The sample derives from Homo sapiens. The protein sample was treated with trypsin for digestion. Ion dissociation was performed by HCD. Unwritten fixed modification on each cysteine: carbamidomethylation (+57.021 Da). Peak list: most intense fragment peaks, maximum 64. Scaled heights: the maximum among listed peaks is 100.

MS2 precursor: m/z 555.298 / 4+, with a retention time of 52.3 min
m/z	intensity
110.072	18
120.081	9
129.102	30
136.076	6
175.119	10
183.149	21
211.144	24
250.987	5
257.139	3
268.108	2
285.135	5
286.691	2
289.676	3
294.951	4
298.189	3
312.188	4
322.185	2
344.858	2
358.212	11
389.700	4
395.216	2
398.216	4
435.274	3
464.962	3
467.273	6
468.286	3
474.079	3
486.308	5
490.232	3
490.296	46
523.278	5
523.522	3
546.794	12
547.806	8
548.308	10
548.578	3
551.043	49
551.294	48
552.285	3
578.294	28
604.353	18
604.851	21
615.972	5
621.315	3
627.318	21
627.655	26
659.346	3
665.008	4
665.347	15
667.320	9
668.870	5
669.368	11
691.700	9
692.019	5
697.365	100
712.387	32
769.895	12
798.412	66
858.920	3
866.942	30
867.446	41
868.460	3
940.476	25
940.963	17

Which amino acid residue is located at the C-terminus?
R, that is, arginine.

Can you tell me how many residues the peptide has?
18 amino acid residues.

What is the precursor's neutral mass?
M = (m/z − 1.00728) × 4 = 2217.163 Da.

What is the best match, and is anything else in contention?
KPLFHGDSEIDQLFRIFR
Conf.: high, 99%

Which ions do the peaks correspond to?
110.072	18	Imm-H
120.081	9	Imm-F
129.102	30	none
136.076	6	none
175.119	10	y1
183.149	21	int. PL-CO
211.144	24	int. PL
250.987	5	none
257.139	3	int. FH-CO
268.108	2	none
285.135	5	int. FH
286.691	2	none
289.676	3	none
294.951	4	none
298.189	3	none
312.188	4	b5++
322.185	2	y2
344.858	2	none
358.212	11	int. PLF
389.700	4	b7-NH3++
395.216	2	none
398.216	4	b7++
435.274	3	y3
464.962	3	none
467.273	6	none
468.286	3	none
474.079	3	none
486.308	5	b4
490.232	3	none
490.296	46	y7++
523.278	5	y17++++
523.522	3	none
546.794	12	none
547.806	8	y8++
548.308	10	y8++ M+1
548.578	3	none
551.043	49	parent-NH3++++
551.294	48	parent-NH3++++ M+1
552.285	3	none
578.294	28	y14+++
604.353	18	y9++
604.851	21	y9++ M+1
615.972	5	none
621.315	3	none
627.318	21	y15+++
627.655	26	y15+++ M+1
659.346	3	none
665.008	4	y16+++
665.347	15	none
667.320	9	int. PLFHGD
668.870	5	y10++
669.368	11	none
691.700	9	none
692.019	5	none
697.365	100	y17+++
712.387	32	y11++
769.895	12	y12++
798.412	66	y13++
858.920	3	none
866.942	30	y14++
867.446	41	y14++ M+1
868.460	3	none
940.476	25	y15++
940.963	17	none